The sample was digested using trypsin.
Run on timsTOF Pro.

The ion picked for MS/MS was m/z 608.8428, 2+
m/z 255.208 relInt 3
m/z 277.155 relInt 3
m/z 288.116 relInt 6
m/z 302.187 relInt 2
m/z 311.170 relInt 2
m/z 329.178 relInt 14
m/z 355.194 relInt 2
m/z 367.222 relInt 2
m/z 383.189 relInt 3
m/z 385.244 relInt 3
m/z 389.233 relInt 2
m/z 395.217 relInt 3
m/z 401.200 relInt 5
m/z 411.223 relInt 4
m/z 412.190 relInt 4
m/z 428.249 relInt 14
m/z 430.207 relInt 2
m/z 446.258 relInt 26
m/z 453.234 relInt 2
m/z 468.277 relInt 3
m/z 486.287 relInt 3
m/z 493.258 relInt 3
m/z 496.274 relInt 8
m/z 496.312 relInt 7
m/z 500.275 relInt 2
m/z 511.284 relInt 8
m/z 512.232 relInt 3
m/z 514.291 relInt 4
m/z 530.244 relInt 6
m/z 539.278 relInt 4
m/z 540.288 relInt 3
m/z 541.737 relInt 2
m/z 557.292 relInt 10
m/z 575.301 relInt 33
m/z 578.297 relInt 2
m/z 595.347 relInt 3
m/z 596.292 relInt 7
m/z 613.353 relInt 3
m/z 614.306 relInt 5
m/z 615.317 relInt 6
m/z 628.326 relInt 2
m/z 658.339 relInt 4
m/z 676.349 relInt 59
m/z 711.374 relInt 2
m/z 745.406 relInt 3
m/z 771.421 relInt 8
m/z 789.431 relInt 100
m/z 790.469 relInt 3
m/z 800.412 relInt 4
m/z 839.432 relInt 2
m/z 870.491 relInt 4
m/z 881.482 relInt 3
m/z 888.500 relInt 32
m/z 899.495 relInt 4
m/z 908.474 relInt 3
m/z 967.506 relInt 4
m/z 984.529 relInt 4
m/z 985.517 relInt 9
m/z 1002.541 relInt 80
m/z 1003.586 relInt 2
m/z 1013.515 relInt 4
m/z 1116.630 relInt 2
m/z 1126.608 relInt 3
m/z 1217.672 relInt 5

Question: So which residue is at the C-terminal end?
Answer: Lysine, symbol K.

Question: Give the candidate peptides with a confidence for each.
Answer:
1. TLNVLTEGLEK | almost certain, 99%

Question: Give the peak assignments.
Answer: 789.43 is y7; 1002.54 is y9; 676.35 is y6; 575.30 is y5; 888.50 is y8; 446.26 is y4; 428.25 is b4; 329.18 is b3; 557.29 is y5-18; 985.52 is y9-17; 771.42 is b7; 288.12 is int TEG; 401.20 is int LTEG; 411.22 is b4-17; 984.53 is y9-18; 658.34 is y6-18; 870.49 is y8-18; 493.26 is y9-17^2; 395.22 is y7^2; 311.17 is b3-18; 389.23 is y3